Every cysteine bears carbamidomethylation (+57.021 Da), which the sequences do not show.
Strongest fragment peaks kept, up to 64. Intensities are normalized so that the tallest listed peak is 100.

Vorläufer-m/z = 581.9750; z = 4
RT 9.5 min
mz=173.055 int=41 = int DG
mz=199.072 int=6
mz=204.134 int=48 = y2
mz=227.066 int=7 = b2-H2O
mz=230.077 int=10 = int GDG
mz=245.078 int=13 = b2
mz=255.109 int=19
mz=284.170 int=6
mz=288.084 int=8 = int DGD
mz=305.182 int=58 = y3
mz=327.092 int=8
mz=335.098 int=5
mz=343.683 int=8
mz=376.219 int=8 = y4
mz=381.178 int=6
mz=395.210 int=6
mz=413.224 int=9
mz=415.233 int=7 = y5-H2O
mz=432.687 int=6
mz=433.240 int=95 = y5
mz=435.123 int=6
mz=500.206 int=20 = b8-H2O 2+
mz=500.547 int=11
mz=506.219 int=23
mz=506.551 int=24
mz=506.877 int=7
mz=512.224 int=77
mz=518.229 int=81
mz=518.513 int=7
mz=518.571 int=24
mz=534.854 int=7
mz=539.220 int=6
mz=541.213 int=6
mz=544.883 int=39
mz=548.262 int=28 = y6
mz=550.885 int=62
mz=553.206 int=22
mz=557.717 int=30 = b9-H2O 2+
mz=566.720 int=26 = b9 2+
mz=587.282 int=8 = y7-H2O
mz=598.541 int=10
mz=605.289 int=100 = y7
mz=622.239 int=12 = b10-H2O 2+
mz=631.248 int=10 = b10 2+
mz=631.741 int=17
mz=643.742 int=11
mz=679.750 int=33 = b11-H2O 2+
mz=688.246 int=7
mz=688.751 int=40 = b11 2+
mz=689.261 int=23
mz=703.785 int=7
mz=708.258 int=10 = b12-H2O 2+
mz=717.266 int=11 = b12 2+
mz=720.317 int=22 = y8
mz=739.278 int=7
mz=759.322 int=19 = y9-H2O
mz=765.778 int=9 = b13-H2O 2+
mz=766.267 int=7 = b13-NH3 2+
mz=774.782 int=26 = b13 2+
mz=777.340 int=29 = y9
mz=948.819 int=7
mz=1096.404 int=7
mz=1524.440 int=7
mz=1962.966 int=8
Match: EDKERDEDDEDGDGDGDGATGK (strong)
PTMs: none
Calculated monoisotopic mass: 2323.8796 Da
Explained intensity: 55%
Bond coverage: 13 of 21
Source protein: Methionine aminopeptidase 2 (METAP2, P50579)
Protein positions: 77-98
Species: Homo sapiens
Measured neutral mass: 2323.871 Da

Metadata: In terms of species, the sample is from Homo sapiens. Experimental condition: material: peripheral blood mononuclear cell nuclear extract; treatment: none (nuclear proteome); extract: nuclear extract, FASP digest; method: label-free, SAX fractionation; fraction: SAX pH 3. Fragmentation used: HCD.